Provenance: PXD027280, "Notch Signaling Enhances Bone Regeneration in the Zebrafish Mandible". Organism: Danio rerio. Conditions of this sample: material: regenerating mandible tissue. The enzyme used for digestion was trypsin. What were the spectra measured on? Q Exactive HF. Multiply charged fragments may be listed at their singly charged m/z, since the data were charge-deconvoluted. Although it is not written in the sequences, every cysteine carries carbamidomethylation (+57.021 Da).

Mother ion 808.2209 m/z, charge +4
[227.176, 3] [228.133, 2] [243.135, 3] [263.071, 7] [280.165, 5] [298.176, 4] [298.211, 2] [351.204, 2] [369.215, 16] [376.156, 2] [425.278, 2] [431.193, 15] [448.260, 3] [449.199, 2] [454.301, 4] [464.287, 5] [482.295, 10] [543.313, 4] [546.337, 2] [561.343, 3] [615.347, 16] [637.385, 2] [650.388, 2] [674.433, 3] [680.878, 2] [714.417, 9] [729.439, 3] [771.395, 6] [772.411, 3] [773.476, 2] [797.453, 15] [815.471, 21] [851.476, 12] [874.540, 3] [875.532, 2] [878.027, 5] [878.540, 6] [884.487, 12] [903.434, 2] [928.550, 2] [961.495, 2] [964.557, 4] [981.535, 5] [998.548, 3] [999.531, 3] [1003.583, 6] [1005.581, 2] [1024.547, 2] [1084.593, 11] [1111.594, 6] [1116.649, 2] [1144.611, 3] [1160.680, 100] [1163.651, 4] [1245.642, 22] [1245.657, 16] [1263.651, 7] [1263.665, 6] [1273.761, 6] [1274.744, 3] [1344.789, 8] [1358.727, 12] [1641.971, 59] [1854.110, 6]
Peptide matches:
1) TPLLGFSVPSYTLVLPSLALPVLHVPETLR: high
Chemical formula: C154H249N35O40
Matched intensity: 69%
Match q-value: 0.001
From protein: Apolipoprotein B-100 (apoba, A0A8N7T7N7)
Annotation: y5 = 615.347 | y6 = 714.417 | y7 = 851.476 | y8 = 964.557 | y10 = 1160.680 | y11 = 1273.761 | y11++ = 637.385 | y12 = 1344.789 | y13++ = 729.439 | y15 = 1641.971 | y16++ = 878.027 | y17 = 1854.110 | b4 = 425.278 | b5 = 482.295 | b8 = 815.471 | b12 = 1263.665 | b5-H2O = 464.287 | b8-H2O = 797.453 | b10-H2O = 981.535 | b11-H2O = 1144.611 | b12-H2O = 1245.657 | b13-H2O = 1358.727 | a5 = 454.301 | LL internal = 227.176 | LPS-H2O internal = 280.165 | LPS internal = 298.176 | LAL internal = 298.211 | PSLA internal = 369.215 | PVLHV internal = 546.337